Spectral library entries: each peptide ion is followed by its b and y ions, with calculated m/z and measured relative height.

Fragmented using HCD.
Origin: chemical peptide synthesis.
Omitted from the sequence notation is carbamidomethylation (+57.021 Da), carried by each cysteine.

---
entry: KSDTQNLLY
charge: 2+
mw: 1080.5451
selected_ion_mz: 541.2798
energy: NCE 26
mz: [182.081, 280.637, 295.165, 331.161, 337.659, 394.201, 408.249, 450.743, 560.267, 674.310, 787.394, 900.479]
intensity: [65.1, 0.9, 23.2, 1.3, 20.5, 25.6, 1.0, 3.9, 6.2, 50.4, 100.0, 75.2]
annotation: ["y1+", "b5++", "y2+", "b3+", "b6++", "b7++", "y3+", "b8++", "b5+", "b6+", "b7+", "b8+"]

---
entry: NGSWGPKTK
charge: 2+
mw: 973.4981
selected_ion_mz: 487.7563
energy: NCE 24
mz: [147.113, 172.072, 248.160, 259.104, 358.708, 402.224, 430.735, 445.183, 473.308, 502.204, 530.330, 716.409, 727.352, 803.441, 828.400, 860.462]
intensity: [17.8, 47.7, 19.1, 36.1, 4.8, 31.0, 81.7, 3.0, 25.4, 2.5, 89.0, 100.0, 8.2, 41.4, 12.7, 17.5]
annotation: ["y1+", "b2+", "y2+", "b3+", "y6++", "y7++", "y8++", "b4+", "y4+", "b5+", "y5+", "y6+", "b7+", "y7+", "b8+", "y8+"]

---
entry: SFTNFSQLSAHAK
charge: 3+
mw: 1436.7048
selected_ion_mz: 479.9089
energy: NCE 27
mz: [147.113, 218.150, 235.108, 355.209, 421.230, 426.246, 450.198, 494.764, 513.278, 551.786, 597.267, 602.309, 626.362, 675.844, 754.421, 841.453, 988.521]
intensity: [12.3, 6.6, 50.0, 14.0, 6.7, 18.7, 5.1, 24.1, 85.5, 19.8, 11.9, 100.0, 69.7, 13.2, 30.5, 58.0, 33.9]
annotation: ["y1+", "y2+", "b2+", "y3+", "y8++", "y4+", "b4+", "y9++", "y5+", "y10++", "b5+", "y11++", "y6+", "y12++", "y7+", "y8+", "y9+"]

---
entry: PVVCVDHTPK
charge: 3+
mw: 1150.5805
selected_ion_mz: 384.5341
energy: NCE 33
mz: [147.113, 197.128, 241.640, 244.166, 296.197, 299.153, 345.213, 348.687, 404.195, 428.703, 454.718, 456.228, 478.237, 482.272, 503.245, 527.771, 555.296, 597.299, 670.323, 696.367, 807.382, 856.398, 908.429, 955.467]
intensity: [43.3, 97.7, 20.4, 100.0, 38.7, 2.4, 42.2, 4.3, 21.8, 79.9, 8.0, 36.7, 46.0, 32.7, 2.4, 14.4, 5.0, 40.6, 15.5, 48.7, 3.1, 75.3, 3.3, 6.4]
annotation: ["y1+", "b2+", "y4++", "y2+", "b3+", "y5++", "y3+", "y6++", "b7++", "y7++", "b8++", "b4+", "y8++", "y4+", "b9++", "y9++", "b5+", "y5+", "b6+", "y6+", "b7+", "y7+", "b8+", "y8+"]